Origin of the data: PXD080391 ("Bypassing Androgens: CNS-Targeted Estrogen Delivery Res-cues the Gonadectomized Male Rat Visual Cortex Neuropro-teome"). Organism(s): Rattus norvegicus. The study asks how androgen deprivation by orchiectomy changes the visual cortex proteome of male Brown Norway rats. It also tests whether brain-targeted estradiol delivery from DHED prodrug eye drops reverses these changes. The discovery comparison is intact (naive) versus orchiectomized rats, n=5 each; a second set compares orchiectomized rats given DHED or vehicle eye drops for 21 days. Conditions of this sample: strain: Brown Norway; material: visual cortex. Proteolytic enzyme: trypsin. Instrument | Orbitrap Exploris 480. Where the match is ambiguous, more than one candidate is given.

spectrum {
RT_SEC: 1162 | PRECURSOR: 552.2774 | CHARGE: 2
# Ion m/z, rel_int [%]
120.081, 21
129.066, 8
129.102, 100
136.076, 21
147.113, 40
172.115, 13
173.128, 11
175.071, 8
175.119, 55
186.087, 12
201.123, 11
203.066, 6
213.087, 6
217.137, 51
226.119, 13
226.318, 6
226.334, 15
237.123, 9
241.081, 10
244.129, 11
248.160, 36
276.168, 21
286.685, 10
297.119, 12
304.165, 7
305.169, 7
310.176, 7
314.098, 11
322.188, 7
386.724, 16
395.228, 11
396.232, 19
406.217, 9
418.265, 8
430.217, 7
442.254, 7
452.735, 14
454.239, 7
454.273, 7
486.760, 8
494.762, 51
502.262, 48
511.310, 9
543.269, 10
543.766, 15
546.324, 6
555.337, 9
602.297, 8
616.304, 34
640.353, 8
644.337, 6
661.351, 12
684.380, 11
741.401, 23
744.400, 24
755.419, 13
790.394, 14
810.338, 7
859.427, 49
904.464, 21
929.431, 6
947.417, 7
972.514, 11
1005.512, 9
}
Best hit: MLDKNPETR
Estimated confidence: 99%
Other candidates: none found
Calculated mass: 1102.5441 Da
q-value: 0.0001
Organism: Rattus norvegicus
Order not fixed by the main ion series: P6-E7
Annotated peaks: 175.119 [y1], 217.137 [a2], 276.168 [y2], 430.217 [y7^2], 486.760 [y8^2], 502.262 [y4], 543.269 [parent-H2O^2], 543.766 [parent-NH3^2], 602.297 [b5], 616.304 [y5], 744.400 [y6], 859.427 [y7], 929.431 [b8], 972.514 [y8]